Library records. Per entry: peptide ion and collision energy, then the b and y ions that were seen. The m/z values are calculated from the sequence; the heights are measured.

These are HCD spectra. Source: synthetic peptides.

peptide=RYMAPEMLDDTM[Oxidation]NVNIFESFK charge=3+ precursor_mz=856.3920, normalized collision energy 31
    147.11=30 <y1>
    294.18=29 <y2>
    381.21=48 <y3>
    440.20=6 <b7^2>
    451.21=18 <b3>
    496.74=6 <b8^2>
    510.26=28 <y4>
    522.25=77 <b4>
    657.32=57 <y5>
    662.29=13 <b11^2>
    748.34=100 <b6>
    770.41=26 <y6>
    879.39=84 <b7>
    884.45=88 <y7>
    955.93=6 <b16^2>
    983.52=25 <y8>
    992.47=41 <b8>
    1097.56=41 <y9>
    1107.50=43 <b9>
    1222.52=37 <b10>
    1244.60=6 <y10>
    1323.57=13 <b11>
    1470.61=6 <b12>
    1575.70=7 <y13>

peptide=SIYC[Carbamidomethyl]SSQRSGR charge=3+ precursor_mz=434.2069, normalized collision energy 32
    175.12=4 <y1>
    201.12=7 <b2>
    232.14=1 <y2>
    319.17=3 <y3>
    345.69=2 <y6^2>
    389.20=12 <y7^2>
    469.22=33 <y8^2>
    550.75=100 <y9^2>
    607.29=3 <y10^2>
    777.40=1 <y7>

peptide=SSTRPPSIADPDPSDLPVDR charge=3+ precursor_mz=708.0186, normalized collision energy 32
    175.07=6 <b2>
    175.12=33 <y1>
    243.64=3 <y4^2>
    290.15=5 <y2>
    413.72=4 <b8^2>
    432.22=18 <b4>
    449.24=9 <b9^2>
    449.74=65 <y8^2>
    486.27=39 <y4>
    506.76=3 <b10^2>
    507.25=7 <y9^2>
    555.77=14 <y10^2>
    599.35=33 <y5>
    713.36=13 <b7>
    714.38=20 <y6>
    801.41=20 <y7>
    826.44=13 <b8>
    897.48=20 <b9>
    898.46=100 <y8>
    1012.51=74 <b10>
    1110.54=16 <y10>
    1224.59=25 <b12>
    1225.57=15 <y11>

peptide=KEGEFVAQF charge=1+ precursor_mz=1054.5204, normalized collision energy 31
    258.14=18 <b2>
    591.28=43 <b5>
    690.35=100 <b6>
    761.38=55 <b7>
    889.44=52 <b8>

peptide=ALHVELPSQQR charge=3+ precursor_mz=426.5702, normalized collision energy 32
    175.12=21 <y1>
    185.13=2 <b2>
    275.65=5 <b5^2>
    303.18=20 <y2>
    308.16=43 <y5^2>
    322.19=65 <b3>
    421.26=34 <b4>
    431.24=37 <y3>
    518.27=100 <y4>
    550.30=80 <b5>
    615.32=72 <y5>
    663.38=31 <b6>

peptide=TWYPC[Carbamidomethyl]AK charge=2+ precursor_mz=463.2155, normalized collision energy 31
    147.11=4 <y1>
    218.15=6 <y2>
    238.12=5 <y4^2>
    288.13=52 <b2>
    319.65=1 <y5^2>
    378.18=21 <y3>
    451.20=1 <b3>
    475.23=91 <y4>
    638.30=100 <y5>
    824.38=6 <y6>

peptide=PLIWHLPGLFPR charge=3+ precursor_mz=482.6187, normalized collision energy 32
    175.12=2 <y1>
    210.12=1 <y3^2>
    211.14=10 <b2>
    272.17=6 <y2>
    324.19=21 <b5^2>
    324.23=6 <b3>
    343.70=28 <y6^2>
    380.73=1 <b6^2>
    400.24=1 <y7^2>
    419.24=6 <y3>
    457.77=1 <b8^2>
    468.77=3 <y8^2>
    510.31=4 <b4>
    532.32=6 <y4>
    561.81=3 <y9^2>
    589.35=26 <y5>
    618.36=2 <y10^2>
    647.37=21 <b5>
    674.90=2 <y11^2>
    686.40=100 <y6>
    760.45=3 <b6>
    799.48=10 <y7>
    914.52=1 <b8>
    936.54=5 <y8>
    1122.62=1 <y9>

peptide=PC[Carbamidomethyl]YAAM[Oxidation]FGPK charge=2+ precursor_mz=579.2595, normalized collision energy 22
    147.11=4 <y1>
    244.17=7 <y2>
    258.09=100 <b2>
    301.19=5 <y3>
    421.15=21 <b3>
    448.26=5 <y4>
    492.19=11 <b4>
    530.73=33 <y9^2>
    563.23=6 <b5>
    595.29=7 <y5>
    666.33=21 <y6>
    737.37=31 <y7>
    900.43=87 <y8>
    914.35=3 <b8>
    1060.46=21 <y9>

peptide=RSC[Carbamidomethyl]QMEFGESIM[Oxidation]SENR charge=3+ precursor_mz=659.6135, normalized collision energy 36
    175.12=17 <y1>
    266.62=7 <b4^2>
    289.16=20 <y2>
    326.64=3 <y5^2>
    404.17=9 <b3>
    418.20=9 <y3>
    505.24=47 <y4>
    532.23=49 <b4>
    652.27=62 <y5>
    663.27=35 <b5>
    765.36=22 <y6>
    792.31=100 <b6>
    852.39=24 <y7>
    939.38=22 <b7>
    981.43=4 <y8>
    996.40=25 <b8>
    1038.45=17 <y9>
    1125.45=21 <b9>
    1185.52=7 <y10>
    1212.48=9 <b10>

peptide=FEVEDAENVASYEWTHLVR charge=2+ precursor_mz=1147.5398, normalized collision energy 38
    175.12=18 <y1>
    274.19=10 <y2>
    277.12=100 <b2>
    376.19=16 <b3>
    387.27=15 <y3>
    505.23=7 <b4>
    524.33=23 <y4>
    595.80=1 <y9^2>
    620.26=5 <b5>
    625.38=18 <y5>
    691.29=4 <b6>
    811.46=33 <y6>
    820.34=3 <b7>
    934.38=2 <b8>
    940.50=16 <y7>
    1033.45=2 <b9>
    1103.56=18 <y8>
    1190.60=38 <y9>
    1261.63=66 <y10>
    1360.70=17 <y11>
    1474.74=19 <y12>
    1603.79=8 <y13>
    1674.82=4 <y14>
    1789.85=1 <y15>

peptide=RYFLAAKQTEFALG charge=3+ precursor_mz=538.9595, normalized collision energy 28
    189.12=59 <y2>
    260.16=2 <y3>
    320.17=4 <b2>
    326.18=1 <b5^2>
    407.23=1 <y4>
    467.24=14 <b3>
    489.78=4 <b8^2>
    540.30=6 <b9^2>
    580.32=25 <b4>
    604.82=65 <b10^2>
    651.36=31 <b5>
    678.36=57 <b11^2>
    713.88=100 <b12^2>
    722.40=53 <b6>
    850.49=8 <b7>
    978.55=5 <b8>

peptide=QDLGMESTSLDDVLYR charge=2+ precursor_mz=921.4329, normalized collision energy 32
    175.12=23 <y1>
    244.09=61 <b2>
    338.18=17 <y2>
    357.18=29 <b3>
    414.20=14 <b4>
    451.27=23 <y3>
    545.24=5 <b5>
    550.33=45 <y4>
    665.36=39 <y5>
    674.28=3 <b6>
    761.31=2 <b7>
    780.39=28 <y6>
    893.47=21 <y7>
    980.50=54 <y8>
    1081.55=48 <y9>
    1168.58=100 <y10>
    1297.63=73 <y11>
    1428.67=21 <y12>
    1485.69=55 <y13>
    1598.77=15 <y14>
    1713.80=3 <y15>

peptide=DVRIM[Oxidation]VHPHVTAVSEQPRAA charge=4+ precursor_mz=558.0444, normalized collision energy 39
    161.09=7 <y2>
    207.63=6 <y4^2>
    215.10=2 <b2>
    317.19=7 <y3>
    367.86=3 <b9^3>
    371.20=2 <b3>
    414.25=100 <y4>
    429.23=4 <y8^2>
    434.23=9 <b7^2>
    434.56=4 <b11^3>
    458.24=6 <b12^3>
    520.28=5 <b14^3>
    542.30=30 <y5>
    551.28=50 <b9^2>
    600.82=22 <b10^2>
    651.34=13 <b11^2>
    671.35=17 <y6>
    672.36=6 <y18^3>
    686.86=21 <b12^2>
    730.39=6 <b6>
    736.40=4 <b13^2>
    758.38=40 <y7>
    857.45=5 <y8>
    867.45=23 <b7>